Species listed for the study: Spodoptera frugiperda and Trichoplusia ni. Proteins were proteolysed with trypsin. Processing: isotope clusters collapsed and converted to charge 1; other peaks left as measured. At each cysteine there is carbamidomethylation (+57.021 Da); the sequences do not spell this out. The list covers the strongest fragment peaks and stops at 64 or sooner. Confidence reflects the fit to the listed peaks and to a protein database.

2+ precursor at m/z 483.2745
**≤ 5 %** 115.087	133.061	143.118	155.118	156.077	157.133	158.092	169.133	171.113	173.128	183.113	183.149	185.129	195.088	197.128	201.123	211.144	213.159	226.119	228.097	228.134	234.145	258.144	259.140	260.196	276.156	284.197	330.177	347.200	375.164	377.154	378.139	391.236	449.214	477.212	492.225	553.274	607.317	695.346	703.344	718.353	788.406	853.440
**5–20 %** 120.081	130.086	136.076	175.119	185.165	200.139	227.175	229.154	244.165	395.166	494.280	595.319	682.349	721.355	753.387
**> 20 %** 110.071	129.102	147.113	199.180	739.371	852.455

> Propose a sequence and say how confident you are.
ILGSTFATR (99%)

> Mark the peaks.
739.37 (y7), 199.18 (a2), 852.46 (y8), 175.12 (y1), 120.08 (Imm-F), 227.18 (b2), 721.36 (y7-H2O), 682.35 (y6), 595.32 (y5), 259.14 (y2-NH3), 158.09 (y1-NH3), 171.11 (internal LG), 347.20 (y3), 330.18 (y3-NH3), 258.14 (internal LGS), 143.12 (internal LG-CO), 284.20 (b3)